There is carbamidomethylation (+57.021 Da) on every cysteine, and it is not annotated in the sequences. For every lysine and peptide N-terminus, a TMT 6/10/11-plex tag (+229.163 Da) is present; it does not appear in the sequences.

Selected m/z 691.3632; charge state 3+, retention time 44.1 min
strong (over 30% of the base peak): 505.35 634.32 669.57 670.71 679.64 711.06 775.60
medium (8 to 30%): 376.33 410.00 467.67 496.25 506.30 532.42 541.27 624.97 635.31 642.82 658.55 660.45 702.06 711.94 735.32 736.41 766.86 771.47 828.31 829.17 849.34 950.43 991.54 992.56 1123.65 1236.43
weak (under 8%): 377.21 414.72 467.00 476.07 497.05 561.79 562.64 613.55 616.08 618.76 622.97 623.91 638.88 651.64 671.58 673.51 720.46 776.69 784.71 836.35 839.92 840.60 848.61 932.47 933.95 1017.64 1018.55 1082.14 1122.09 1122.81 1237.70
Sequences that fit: {"ISNNLGYMNTTEEK": "confident, 99%"}
Chemical formula: C83[13C]8H148N20[15N]2O30S; Theoretical neutral mass: 2071.0662 Da; Precursor mass error: +0.8 ppm; Share of listed intensity explained: 56%; Cleavages seen: 9 of 13; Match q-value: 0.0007; Protein: Ubiquitin carboxyl-terminal hydrolase 32 (Usp32, F8VPZ3); Protein positions: 447-460; Observed mass: 2071.068 Da; Residues the ladder does not order: I1-L5
Identified fragments: 376.33 = y1, 505.35 = y2, 634.32 = y3, 735.32 = y4, 836.35 = y5, 950.43 = y6, 541.27 = y7++, 622.97 = y8++, 771.47 = b5, 991.54 = b7, 496.25 = b7++, 561.79 = b8++, 618.76 = b9++, 669.57 = b10++, 849.34 = b13++, 932.47 = y6-H2O, 532.42 = y7-H2O++, 660.45 = b10-H2O++, 711.06 = b11-H2O++, 775.60 = b12-H2O++, 839.92 = b13-H2O++, 377.21 = y1 isotope, 506.30 = y2 isotope, 635.31 = y3 isotope, 736.41 = y4 isotope, 992.56 = b7 isotope

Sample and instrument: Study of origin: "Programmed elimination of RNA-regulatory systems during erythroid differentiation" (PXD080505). Species listed for the study: Homo sapiens and Mus musculus. Recorded for this sample: material: sorted blood reticulocytes; method: TMT multiplexed, SPS-MS3 with FAIMS; fraction: BPRP fraction 06. Proteins were digested with trypsin. The data were collected using CID fragmentation. Fragment tolerance: 0.5 m/z.